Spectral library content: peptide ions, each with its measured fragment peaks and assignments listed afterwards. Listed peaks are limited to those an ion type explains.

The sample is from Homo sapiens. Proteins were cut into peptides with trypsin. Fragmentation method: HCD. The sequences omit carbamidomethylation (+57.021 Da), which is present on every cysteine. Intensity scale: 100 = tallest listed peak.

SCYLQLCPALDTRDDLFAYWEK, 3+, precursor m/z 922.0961
<peaks>
101.071 8 = Q immonium
120.081 7 = F immonium
129.102 15 = y1-H2O
130.086 10 = y1-NH3
133.043 9 = C(cam) immonium
136.075 78 = Y immonium
147.112 18 = y1
159.091 21 = W immonium
220.075 14 = a2
242.149 15 = int. LQ
248.069 100 = b2
249.159 13 = int. YL-CO
258.144 15 = y2-H2O
274.121 6 = int. LC
276.155 15 = y2
277.154 12 = int. YL
296.104 5 = int. CY-CO
316.129 7 = int. WE
324.100 6 = int. CY
355.233 5 = int. LQL
397.207 5 = int. PALD
402.179 7 = int. QLC
405.213 13 = int. YLQ
411.132 73 = b3
437.184 6 = int. CYL
462.234 30 = y3
496.221 8 = a4
524.217 17 = b4
625.296 19 = y4
652.276 6 = b5
696.334 12 = y5
722.346 15 = y11++
765.361 7 = b6
843.399 5 = y6
920.450 48 = y15++
956.486 8 = y7
991.953 8 = y16-NH3++
1000.463 44 = y16++
1057.007 31 = y17++
1112.028 5 = y18-H2O++
1112.521 32 = y18-NH3++
1121.034 19 = y18++
1177.578 16 = y19++
1259.115 10 = y20++
1443.687 8 = y11
1839.892 6 = y15
</peaks>
Reliability: 99%

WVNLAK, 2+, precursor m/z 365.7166
<peaks>
129.103 50 = y1-H2O
130.087 35 = y1-NH3
147.114 46 = y1
159.092 100 = W immonium
200.140 26 = y2-H2O
201.125 6 = y2-NH3
218.151 55 = y2
258.161 38 = a2
286.157 10 = b2
299.174 18 = int. NLA
327.204 46 = int. VNL
331.236 25 = y3
357.204 23 = prec-NH3++
383.172 19 = b3-NH3
398.244 10 = int. VNLA
400.201 5 = b3
428.253 15 = y4-NH3
445.279 44 = y4
496.258 23 = b4-NH3
527.323 2 = y5-NH3
544.348 99 = y5
</peaks>
Reliability: 99%

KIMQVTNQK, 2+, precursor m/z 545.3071
<peaks>
101.071 14 = Q immonium
101.108 5 = a1
129.102 100 = y1-H2O
130.086 20 = y1-NH3
147.113 26 = y1
224.176 4 = b2-H2O
242.186 3 = b2
251.149 5 = b4++
257.161 12 = y2-H2O
258.144 24 = y2-NH3
275.172 9 = y2
389.212 2 = y3
473.235 4 = y4-NH3
490.263 10 = y4
536.295 2 = prec-H2O++
536.799 11 = prec-NH3++
589.331 7 = y5
699.374 2 = y6-H2O
700.367 6 = y6-NH3
717.388 6 = y6
787.444 25 = a7
815.441 28 = b7
831.406 4 = y7-NH3
848.428 25 = y7
915.501 6 = a8
943.498 13 = b8
961.508 11 = y8
</peaks>
Reliability: 99%

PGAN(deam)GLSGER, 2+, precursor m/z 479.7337
<peaks>
127.086 14 = a2
155.082 54 = b2
158.093 5 = y1-NH3
175.119 34 = y1
198.124 5 = a3
226.119 28 = b3
341.146 18 = b4
361.182 4 = y3
431.188 8 = y4-NH3
448.214 15 = y4
561.299 7 = y5
601.295 3 = y6-NH3
618.320 96 = y6
715.336 3 = y7-H2O
716.320 7 = y7-NH3
733.347 59 = y7
804.385 32 = y8
843.395 5 = y9-H2O
844.383 3 = y9-NH3
861.406 100 = y9
</peaks>
Reliability: 99%

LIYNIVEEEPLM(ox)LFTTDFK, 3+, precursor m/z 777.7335
<peaks>
102.055 74 = E immonium
120.081 49 = F immonium
129.102 43 = y1-H2O
136.075 68 = Y immonium
147.113 39 = y1
183.149 49 = int. PL-CO
199.180 100 = a2
211.146 10 = int. PL
227.175 50 = b2
228.135 31 = int. NI
241.081 18 = int. EE-H2O
259.093 19 = int. EE
261.128 9 = int. LM(ox)
278.113 56 = int. YN
294.182 88 = y2
358.177 45 = int. PLM(ox)
390.236 12 = b3
391.198 50 = y3-H2O
409.205 17 = y3
465.194 11 = int. FTTD
471.259 14 = int. PLM(ox)L
504.283 18 = b4
611.302 52 = y5
614.817 40 = y10++
617.363 34 = b5
758.370 75 = y6
871.454 63 = y7
957.495 11 = b8-NH3
1018.482 18 = y8
1019.490 18 = y8 isotope
1228.610 16 = y10
</peaks>
Reliability: 99%